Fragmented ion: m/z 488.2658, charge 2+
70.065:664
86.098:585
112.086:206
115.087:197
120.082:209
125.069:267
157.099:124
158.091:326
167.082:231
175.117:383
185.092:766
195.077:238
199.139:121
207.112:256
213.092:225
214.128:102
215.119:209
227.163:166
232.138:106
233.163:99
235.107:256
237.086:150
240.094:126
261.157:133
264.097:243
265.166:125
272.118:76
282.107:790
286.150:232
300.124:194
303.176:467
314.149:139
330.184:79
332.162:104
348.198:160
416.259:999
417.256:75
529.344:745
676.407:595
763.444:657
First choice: DPSFLIAGR (near certain)
Molecular formula: C44H70N12O13; Precursor error: -1.5 ppm; Backbone bonds with an ion: 7 of 8; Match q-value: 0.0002; Cleavage: one end was not made by the enzyme; Residues the ladder does not order: D1-P2
Peaks accounted for:
70.065:664 (immonium P)
86.098:585 (immonium L/I)
112.086:206 (immonium R-NH3)
115.087:197 (unknown)
120.082:209 (immonium F)
125.069:267 (unknown)
157.099:124 (unknown)
158.091:326 (y(1)-NH3)
167.082:231 (unknown)
175.117:383 (y(1))
185.092:766 (a(2))
195.077:238 (b(2)-H2O)
199.139:121 (unknown)
207.112:256 (internal SF-CO)
213.092:225 (b(2))
214.128:102 (y(2)-H2O)
215.119:209 (y(2)-NH3)
227.163:166 (unknown)
232.138:106 (y(2))
233.163:99 (internal FL-CO)
235.107:256 (internal SF)
237.086:150 (unknown)
240.094:126 (unknown)
261.157:133 (internal FL)
264.097:243 (unknown)
265.166:125 (unknown)
272.118:76 (a(3))
282.107:790 (b(3)-H2O)
286.150:232 (y(3)-NH3)
300.124:194 (b(3))
303.176:467 (y(3))
314.149:139 (internal PSF-H2O)
330.184:79 (unknown)
332.162:104 (internal PSF)
348.198:160 (unknown)
416.259:999 (y(4))
417.256:75 (y(4) M+1)
529.344:745 (y(5))
676.407:595 (y(6))
763.444:657 (y(7))

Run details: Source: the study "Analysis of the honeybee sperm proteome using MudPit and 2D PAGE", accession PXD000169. Sample source (organism): Apis mellifera. Sample details: material: sperm; time: adult male, 2-3 weeks after emergence; method: MudPIT, strong cation exchange then C18, Agilent QTOF. Enzyme used for proteolysis: trypsin.